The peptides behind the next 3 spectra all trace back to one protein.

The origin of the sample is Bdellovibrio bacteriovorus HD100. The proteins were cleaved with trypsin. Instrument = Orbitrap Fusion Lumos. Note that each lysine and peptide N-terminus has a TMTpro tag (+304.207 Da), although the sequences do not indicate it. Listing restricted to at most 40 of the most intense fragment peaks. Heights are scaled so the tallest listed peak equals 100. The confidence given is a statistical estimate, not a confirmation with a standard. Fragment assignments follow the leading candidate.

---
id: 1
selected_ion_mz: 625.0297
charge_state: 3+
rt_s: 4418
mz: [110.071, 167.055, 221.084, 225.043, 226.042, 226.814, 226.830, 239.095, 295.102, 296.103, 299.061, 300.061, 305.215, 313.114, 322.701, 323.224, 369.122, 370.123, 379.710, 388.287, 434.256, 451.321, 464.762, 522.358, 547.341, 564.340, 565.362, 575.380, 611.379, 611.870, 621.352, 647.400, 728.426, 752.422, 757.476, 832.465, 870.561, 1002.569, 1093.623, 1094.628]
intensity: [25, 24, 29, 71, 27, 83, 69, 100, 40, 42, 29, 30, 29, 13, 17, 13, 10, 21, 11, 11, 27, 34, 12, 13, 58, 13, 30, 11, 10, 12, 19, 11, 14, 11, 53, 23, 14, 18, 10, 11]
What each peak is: {"tag ion": 305.215, "b1": 434.256, "y1": 451.321, "b2": 547.341, "y2": 565.362, "y3": 728.426, "b4": 757.476, "b5": 870.561}
Potential peptides:
1. EIPLIM(+15.99)QYNK (prob. 99%)

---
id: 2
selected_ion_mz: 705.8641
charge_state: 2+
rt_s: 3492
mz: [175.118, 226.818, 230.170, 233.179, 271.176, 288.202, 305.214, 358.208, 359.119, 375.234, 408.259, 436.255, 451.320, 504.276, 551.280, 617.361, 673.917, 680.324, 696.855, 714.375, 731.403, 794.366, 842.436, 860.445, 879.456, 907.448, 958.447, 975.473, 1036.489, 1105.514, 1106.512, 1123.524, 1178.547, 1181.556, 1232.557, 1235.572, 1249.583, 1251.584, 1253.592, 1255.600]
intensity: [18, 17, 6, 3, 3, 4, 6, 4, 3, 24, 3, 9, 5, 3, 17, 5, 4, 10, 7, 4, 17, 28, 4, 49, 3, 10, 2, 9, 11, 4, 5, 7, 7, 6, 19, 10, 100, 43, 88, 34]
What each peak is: {"y1": 175.118, "y2-NH3": 271.176, "y2": 288.202, "tag ion": 305.214, "y3-NH3": 358.208, "internal-DEN": 359.119, "y3": 375.234, "a1": 408.259, "b1": 436.255, "y4": 504.276, "b2": 551.280, "y5": 617.361, "b3": 680.324, "precursor-H2O++": 696.855, "y6-NH3": 714.375, "y6": 731.403, "b4": 794.366, "y7-H2O": 842.436, "y7": 860.445, "a5": 879.456, "b5": 907.448, "y8-NH3": 958.447, "y8": 975.473, "b6": 1036.489, "b7-H2O": 1105.514, "b7-H2O 13C": 1106.512, "b7": 1123.524}
Potential peptides:
1. MDENLESLR (prob. 99%)

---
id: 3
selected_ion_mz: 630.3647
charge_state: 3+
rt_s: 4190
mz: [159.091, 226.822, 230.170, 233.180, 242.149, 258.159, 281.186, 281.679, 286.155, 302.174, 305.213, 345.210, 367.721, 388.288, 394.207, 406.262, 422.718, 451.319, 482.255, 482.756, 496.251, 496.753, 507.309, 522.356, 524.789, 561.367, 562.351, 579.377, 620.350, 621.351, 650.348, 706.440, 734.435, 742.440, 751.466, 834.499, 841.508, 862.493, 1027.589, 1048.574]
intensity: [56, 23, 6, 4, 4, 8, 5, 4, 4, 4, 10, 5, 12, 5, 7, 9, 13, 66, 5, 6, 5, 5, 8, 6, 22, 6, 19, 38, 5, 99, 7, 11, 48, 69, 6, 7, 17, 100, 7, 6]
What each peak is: {"imm(W)": 159.091, "internal-IQ": 242.149, "internal-WV-CO": 258.159, "y2-NH3++": 281.679, "internal-WV": 286.155, "tag ion": 305.213, "b1": 406.262, "y1": 451.319, "b2": 507.309, "y2-H2O": 561.367, "y2-NH3": 562.351, "y2": 579.377, "b3": 621.351, "a4": 706.440, "b4": 734.435, "y3": 742.440, "a5": 834.499, "y4": 841.508, "b5": 862.493, "y5": 1027.589, "b6": 1048.574}
Potential peptides:
1. TTNIQWVYQK (prob. 99%)

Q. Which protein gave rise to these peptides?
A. Gliding-motility protein MglA (MglA, Q6MH29).

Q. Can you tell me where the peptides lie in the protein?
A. TTNIQWVYQK (26-35), MDENLESLR (110-118), EIPLIMQYNK (133-142).

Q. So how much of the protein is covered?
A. Residue count: 29 covered of 197 total (15%).